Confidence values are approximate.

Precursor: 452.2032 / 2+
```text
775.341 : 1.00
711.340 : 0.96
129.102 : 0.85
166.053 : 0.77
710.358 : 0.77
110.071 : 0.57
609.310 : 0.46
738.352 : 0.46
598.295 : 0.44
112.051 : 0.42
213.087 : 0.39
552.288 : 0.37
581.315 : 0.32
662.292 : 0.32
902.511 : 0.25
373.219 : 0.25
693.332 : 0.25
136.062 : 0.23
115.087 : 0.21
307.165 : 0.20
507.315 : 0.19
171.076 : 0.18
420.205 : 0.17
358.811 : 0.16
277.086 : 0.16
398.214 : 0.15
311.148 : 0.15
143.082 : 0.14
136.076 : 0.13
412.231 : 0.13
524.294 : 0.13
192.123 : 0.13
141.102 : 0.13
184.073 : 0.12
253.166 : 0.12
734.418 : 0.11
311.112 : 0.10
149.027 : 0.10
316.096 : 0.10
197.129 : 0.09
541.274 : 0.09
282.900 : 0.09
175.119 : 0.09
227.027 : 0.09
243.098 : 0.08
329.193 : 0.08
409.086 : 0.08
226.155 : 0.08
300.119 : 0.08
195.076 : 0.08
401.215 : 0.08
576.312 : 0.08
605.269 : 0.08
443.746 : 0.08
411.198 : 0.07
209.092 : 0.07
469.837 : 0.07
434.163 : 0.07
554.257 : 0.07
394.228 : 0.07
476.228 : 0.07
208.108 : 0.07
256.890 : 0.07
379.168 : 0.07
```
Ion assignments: 166.053 = y(1) | 398.214 = b(4) | 552.288 = b(6) | 609.310 = b(7) | 738.352 = b(8) | 277.086 = y(2)-18 | 524.294 = a(6) | 581.315 = a(7) | 710.358 = a(8) | 420.205 = precursor-64^2
Possible sequences:
#1 RPSGPGGEM[+15.9949]	0.99
PTMs: oxidation on M9
Calculated mass: 902.3916 Da
Mass error: +0.3 ppm
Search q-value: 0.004
From protein: Zinc finger protein RFP (TRIM27, P14373)
Organism: Homo sapiens
Order not fixed by the main ion series: R1-G4, P5-G6

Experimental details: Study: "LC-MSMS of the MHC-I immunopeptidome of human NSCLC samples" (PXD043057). The sample comes from Homo sapiens. Sample details: material: lung tumor tissue; clinical group: non-small cell lung carcinoma; extract: MHC class I immunoprecipitation (W6/32), eluted peptides. Keep in mind that nobody digested this sample with a protease before measuring it. Acquisition was done on orbitrap.